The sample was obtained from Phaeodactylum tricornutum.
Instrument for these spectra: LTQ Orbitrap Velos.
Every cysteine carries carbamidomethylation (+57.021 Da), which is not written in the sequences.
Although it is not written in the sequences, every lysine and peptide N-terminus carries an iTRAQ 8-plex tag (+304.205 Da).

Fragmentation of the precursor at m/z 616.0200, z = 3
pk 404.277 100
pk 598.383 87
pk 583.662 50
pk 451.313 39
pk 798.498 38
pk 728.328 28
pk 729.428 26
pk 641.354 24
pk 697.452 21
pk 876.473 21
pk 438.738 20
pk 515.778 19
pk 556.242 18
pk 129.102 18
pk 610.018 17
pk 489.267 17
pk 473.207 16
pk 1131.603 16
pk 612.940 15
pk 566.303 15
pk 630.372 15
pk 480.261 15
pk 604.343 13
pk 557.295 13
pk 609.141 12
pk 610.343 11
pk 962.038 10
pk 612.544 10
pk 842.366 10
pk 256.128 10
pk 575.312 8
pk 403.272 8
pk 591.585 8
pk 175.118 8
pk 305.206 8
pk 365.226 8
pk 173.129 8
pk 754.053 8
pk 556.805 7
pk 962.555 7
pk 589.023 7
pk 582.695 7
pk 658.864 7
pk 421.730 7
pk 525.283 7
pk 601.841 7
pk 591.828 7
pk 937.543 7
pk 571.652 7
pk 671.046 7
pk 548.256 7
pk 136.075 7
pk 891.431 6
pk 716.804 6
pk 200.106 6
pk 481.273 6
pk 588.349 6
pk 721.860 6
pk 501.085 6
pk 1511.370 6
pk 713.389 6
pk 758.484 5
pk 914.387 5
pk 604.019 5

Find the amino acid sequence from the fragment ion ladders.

The precursor is at m/z 616.0200, its charge is 3+, and its neutral mass is 1845.038 Da.

y series (read from the C-terminus; start 19.018, water plus a proton):
y1 451.313: +432.295 = K(+304.21)
y2 598.383: +147.070 = F
y3 697.452: +99.069 = V
y4 798.498: +101.046 = T
From the last y ion up to MH+: 1047.55 = an unassigned stretch

The b-ion series, read from the N-terminus, with a start of 1.007 (one proton):
b1 404.277: +403.270 = V with the terminal +304.21
b3 630.372: +226.095 = possibly E + P
b4 729.428: +99.056 = V
b5 876.473: +147.045 = M(+15.99)

From b 876.473, y 798.498 and the neutral mass: 172.08 = possibly A + T

The steps fix V{226.095}VM[+15.9949]{172.08}TVFK, where a mass stands for residues that they leave open.

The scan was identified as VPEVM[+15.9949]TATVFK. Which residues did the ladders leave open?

PE accounts for the 226.095 gap (calc. 226.095).
TA accounts for the 172.08 gap (calc. 172.085).
The whole peptide comes to 1845.053 Da, against 1845.038 measured.

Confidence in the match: 0.99
Fragment annotation:
404.277 → b1
598.383 → y2
451.313 → y1
798.498 → y4
729.428 → b4
697.452 → y3
876.473 → b5
610.018 → parent-H2O 3+
473.207 → internal PEVM[+15.9949]
1131.603 → b8-H2O
630.372 → b3
610.343 → parent-NH3 3+
305.206 → tag ion
713.389 → y10-NH3 2+